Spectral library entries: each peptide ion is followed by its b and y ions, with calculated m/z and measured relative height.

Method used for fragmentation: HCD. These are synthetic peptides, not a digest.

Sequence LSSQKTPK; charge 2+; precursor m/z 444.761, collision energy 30
'147.113': 27 = y1
'201.123': 41 = b2
'244.166': 41 = y2
'344.703': 38 = y6^2
'345.213': 33 = y3
'388.219': 100 = y7^2
'473.308': 17 = y4
'544.309': 3 = b5
'601.367': 13 = y5
'645.357': 16 = b6
'688.399': 88 = y6
'775.431': 97 = y7

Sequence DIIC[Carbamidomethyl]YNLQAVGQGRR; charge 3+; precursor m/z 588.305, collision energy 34
'175.119': 14 = y1
'229.118': 17 = b2
'342.202': 2 = b3
'372.217': 1 = y7^2
'436.246': 3 = y8^2
'492.789': 6 = y9^2
'516.300': 1 = y4
'549.810': 14 = y10^2
'573.322': 3 = y5
'631.342': 50 = y11^2
'711.357': 100 = y12^2
'743.427': 4 = y7
'767.899': 71 = y13^2
'871.486': 2 = y8
'892.423': 1 = b7

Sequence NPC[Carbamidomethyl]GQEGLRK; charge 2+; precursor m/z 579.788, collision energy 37
'147.113': 5 = y1
'212.103': 9 = b2
'303.214': 7 = y2
'372.134': 9 = b3
'394.225': 4 = y7^2
'416.298': 3 = y3
'429.155': 2 = b4
'473.319': 35 = y4
'474.240': 28 = y8^2
'506.735': 3 = b9^2
'522.766': 98 = y9^2
'602.362': 29 = y5
'730.421': 15 = y6
'787.442': 100 = y7
'947.473': 64 = y8
'1044.526': 9 = y9

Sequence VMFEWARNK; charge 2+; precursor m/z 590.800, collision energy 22
'147.113': 9 = y1
'231.116': 44 = b2
'261.156': 6 = y2
'378.185': 15 = b3
'417.257': 8 = y3
'475.746': 100 = y7^2
'488.294': 19 = y4
'507.227': 14 = b4
'541.266': 48 = y8^2
'674.373': 36 = y5
'764.344': 5 = b6
'803.416': 30 = y6
'920.445': 3 = b7
'950.484': 78 = y7
'1034.488': 10 = b8
'1081.525': 5 = y8